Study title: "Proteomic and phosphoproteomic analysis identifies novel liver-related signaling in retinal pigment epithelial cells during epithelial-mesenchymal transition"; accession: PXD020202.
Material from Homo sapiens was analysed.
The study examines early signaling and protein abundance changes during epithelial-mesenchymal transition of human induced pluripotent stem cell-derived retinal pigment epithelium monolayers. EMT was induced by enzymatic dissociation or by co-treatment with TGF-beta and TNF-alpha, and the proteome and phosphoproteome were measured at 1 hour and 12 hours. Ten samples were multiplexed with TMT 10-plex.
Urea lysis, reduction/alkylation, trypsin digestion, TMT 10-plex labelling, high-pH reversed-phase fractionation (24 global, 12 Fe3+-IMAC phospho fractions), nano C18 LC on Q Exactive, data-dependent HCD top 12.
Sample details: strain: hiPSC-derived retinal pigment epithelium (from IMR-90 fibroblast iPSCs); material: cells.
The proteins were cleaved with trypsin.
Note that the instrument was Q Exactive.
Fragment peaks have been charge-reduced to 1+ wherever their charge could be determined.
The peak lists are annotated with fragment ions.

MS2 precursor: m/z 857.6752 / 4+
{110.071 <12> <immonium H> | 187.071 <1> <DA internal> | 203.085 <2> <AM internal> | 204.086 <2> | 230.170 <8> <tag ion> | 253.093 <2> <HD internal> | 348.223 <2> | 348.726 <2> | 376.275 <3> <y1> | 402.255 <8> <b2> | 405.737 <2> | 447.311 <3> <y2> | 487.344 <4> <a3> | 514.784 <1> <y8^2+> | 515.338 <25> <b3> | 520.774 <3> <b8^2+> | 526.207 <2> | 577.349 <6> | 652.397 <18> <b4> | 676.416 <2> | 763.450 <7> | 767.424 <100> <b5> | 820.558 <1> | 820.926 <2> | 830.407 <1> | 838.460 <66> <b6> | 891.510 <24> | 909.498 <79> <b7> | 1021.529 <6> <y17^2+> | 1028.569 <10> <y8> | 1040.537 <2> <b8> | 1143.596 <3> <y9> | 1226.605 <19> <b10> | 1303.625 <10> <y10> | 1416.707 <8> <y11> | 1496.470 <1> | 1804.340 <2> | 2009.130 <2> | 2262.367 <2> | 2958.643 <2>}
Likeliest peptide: [TMT6plex]-TALHDAAMADC[Carbamidomethyl]PSSIQLLC[Carbamidomethyl]DH[Oxidation]GASVNAK[TMT6plex]
Est. probability: 0.99
Other candidates: nothing close
Precursor mass error: -0.6 ppm; Observed mass: 3426.672 Da; Stretches of unproven order: T1-A2, A9-D10, P12-L17, H21-N26